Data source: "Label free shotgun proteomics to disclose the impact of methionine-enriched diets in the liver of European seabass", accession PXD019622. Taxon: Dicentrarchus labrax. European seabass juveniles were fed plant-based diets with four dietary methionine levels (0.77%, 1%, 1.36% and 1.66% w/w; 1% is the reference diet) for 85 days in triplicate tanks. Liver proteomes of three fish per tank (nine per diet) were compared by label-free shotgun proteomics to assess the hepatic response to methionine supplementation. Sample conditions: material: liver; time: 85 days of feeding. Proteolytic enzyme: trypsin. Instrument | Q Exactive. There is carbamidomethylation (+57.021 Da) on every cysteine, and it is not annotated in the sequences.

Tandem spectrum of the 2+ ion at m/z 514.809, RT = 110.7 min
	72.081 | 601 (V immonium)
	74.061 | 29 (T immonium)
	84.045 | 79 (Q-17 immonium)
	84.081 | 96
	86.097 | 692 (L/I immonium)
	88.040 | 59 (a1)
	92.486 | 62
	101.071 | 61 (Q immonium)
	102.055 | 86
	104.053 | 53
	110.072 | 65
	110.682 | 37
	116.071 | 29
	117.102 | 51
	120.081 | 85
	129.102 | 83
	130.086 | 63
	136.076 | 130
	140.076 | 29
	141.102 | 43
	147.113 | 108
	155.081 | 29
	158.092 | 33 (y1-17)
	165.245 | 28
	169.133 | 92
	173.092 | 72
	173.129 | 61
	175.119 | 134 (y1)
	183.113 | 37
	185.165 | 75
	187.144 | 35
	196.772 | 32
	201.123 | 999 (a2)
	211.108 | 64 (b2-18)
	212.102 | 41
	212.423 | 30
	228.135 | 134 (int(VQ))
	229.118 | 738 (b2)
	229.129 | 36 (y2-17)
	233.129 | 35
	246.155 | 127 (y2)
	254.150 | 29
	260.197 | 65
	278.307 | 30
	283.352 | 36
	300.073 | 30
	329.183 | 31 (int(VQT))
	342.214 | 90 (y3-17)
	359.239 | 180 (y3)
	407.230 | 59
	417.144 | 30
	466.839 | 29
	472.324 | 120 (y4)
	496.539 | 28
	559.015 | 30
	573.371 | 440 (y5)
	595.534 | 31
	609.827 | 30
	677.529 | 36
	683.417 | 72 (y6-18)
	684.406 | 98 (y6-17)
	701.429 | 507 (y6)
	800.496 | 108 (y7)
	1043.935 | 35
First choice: DLVQTILAR, probability 0.99
Mods: none; Molecular formula: C45H81N13O14; Monoisotopic mass: 1027.6026 Da; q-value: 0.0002; Order not shown by the fragments: D1-L2